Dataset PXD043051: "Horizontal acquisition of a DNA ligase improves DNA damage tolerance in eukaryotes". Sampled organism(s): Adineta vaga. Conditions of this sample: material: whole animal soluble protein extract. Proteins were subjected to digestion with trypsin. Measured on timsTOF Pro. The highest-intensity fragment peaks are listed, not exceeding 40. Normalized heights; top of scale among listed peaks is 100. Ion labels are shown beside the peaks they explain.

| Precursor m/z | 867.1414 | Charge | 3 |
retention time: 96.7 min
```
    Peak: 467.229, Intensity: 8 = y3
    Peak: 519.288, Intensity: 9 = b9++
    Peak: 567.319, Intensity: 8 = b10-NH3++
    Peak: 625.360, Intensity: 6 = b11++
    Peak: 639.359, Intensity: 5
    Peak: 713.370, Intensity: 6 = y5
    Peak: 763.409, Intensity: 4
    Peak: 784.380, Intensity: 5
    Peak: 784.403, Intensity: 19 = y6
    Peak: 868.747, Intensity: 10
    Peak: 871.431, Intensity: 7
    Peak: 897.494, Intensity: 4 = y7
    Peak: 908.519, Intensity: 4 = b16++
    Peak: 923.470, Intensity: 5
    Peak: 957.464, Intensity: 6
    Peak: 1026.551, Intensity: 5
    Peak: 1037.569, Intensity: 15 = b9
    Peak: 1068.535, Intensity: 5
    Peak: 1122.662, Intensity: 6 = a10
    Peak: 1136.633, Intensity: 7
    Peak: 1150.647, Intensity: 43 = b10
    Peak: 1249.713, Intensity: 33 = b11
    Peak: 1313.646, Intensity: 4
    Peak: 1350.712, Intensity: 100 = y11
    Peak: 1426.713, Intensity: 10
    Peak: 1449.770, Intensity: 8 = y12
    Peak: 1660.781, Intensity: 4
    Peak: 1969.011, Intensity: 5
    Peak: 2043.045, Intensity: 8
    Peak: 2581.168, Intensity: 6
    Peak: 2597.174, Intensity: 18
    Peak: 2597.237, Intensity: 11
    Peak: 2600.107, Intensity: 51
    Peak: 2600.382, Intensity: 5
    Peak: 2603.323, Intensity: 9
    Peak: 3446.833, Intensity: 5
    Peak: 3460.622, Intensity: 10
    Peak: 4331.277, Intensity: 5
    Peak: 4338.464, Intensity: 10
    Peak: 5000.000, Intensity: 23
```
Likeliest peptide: ELEARPDLLLVPIDQLAFVYER
Confidence: 90%
Precursor mass error: -1.3 ppm
Bond coverage: 7 of 21
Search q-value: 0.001